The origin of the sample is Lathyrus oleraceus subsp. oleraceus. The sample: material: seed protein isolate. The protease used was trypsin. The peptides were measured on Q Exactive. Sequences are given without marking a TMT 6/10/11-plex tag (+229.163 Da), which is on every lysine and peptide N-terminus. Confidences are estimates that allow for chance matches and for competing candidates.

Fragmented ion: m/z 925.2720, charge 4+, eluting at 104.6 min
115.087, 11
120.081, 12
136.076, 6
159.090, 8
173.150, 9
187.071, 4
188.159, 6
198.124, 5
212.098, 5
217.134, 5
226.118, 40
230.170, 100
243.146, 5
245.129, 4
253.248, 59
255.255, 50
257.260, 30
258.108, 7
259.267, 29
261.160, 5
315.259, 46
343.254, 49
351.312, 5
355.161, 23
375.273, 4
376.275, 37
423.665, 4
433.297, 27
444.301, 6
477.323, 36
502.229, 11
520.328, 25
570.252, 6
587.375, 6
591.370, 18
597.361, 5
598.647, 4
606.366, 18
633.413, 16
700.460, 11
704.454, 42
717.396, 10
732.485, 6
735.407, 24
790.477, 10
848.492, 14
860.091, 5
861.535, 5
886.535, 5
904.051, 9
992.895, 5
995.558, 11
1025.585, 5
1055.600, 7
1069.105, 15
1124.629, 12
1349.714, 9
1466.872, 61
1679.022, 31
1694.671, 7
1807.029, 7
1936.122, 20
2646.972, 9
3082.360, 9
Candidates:
  IPFLWVIRPDLVAGENSVLPQEFLEETK (secure)
Elemental formula: C168[13C]8H275N37[15N]2O47 | Calculated monoisotopic mass: 3697.0537 Da | Share of listed intensity explained: 60% | Bond coverage: 18 of 27 | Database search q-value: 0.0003 | Precursor neutral mass: 3697.059 Da | Residues whose order the peaks leave open: P2-F3, V6-D10, A13-G14, V18-L19, P20-E22
Fragment ions:
immonium F: 120.081
immonium W: 159.090
internal GE: 187.071
internal PQ-CO: 198.124
internal PF-CO: 217.134
internal PQ: 226.118
tag ion: 230.170
internal PF: 245.129
internal QE: 258.108
internal FL: 261.160
a1: 315.259
b1: 343.254
internal PQE: 355.161
y1: 376.275
y2: 477.323
internal PQEF: 502.229
b3: 587.375
y3: 606.366
b4: 700.460
y4-H2O: 717.396
y4: 735.407
b11(2+): 790.477
y5: 848.492
b5: 886.535
b14(2+): 904.051
y6: 995.558
b16(2+): 1025.585
b17(2+): 1069.105
y9: 1349.714
b10: 1466.872
b12: 1679.022
b15: 1936.122